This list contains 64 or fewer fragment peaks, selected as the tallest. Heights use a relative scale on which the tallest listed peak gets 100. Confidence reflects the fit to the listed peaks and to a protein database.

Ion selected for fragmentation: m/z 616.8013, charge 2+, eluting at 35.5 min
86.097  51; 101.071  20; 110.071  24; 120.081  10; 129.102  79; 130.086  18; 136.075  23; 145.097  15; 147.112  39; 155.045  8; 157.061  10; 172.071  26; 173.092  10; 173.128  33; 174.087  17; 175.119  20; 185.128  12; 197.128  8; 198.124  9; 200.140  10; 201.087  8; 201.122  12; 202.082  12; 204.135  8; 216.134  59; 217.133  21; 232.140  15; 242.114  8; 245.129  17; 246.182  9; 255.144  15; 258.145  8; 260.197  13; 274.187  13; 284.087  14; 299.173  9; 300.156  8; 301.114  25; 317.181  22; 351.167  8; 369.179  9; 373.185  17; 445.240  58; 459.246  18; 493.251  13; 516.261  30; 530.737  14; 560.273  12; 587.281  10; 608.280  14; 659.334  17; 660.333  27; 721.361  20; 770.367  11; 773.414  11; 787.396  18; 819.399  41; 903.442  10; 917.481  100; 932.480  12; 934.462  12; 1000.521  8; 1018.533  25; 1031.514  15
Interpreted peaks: 147.112: y1 +K, 445.240: y4 +PNS, 659.334: y6 +VD, 787.396: y7 +Q, 934.462: y8 +F, 1031.514: y9 +P, 516.261: y9^2, 202.082: b2 +NS, 129.102: y1-H2O, 130.086: y1-NH3, 216.134: y2-H2O, 770.367: y7-NH3, 174.087: a2, 608.280: parent-NH3^2, 373.185: int. PFQ, 587.281: int. PFQVD, 101.071: imm. Q, 120.081: imm. F
ID: NSPFQVDPNSK - 99%
Modified residues: none
Chemical formula: C53H81N15O19
Calculated monoisotopic mass: 1231.5833 Da
Backbone bonds with an ion: 6 of 10
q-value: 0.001
Residues the ladder does not order: N1-S2, V6-D7, P8-S10
Probably co-isolated: SKTPVLDNFGR (2+), giving 175.119: y1, 232.140: y2, 317.181: b3, 493.251: y4, 721.361: y6, 917.481: y8, 1018.533: y9

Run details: Taxonomy: Maribacter sp. MAR_2009_72. Sample conditions: strain: MAR_2009_72 (DSM 29384); material: cells; medium: HaHa_100V with 0.3 g/L casamino acids; treatment: galactose; dose: 2 g/L; time: harvest at OD600 0.25. Enzymatic digestion was performed using trypsin. Mass spectrometer: Q Exactive HF. Fragmentation method: HCD.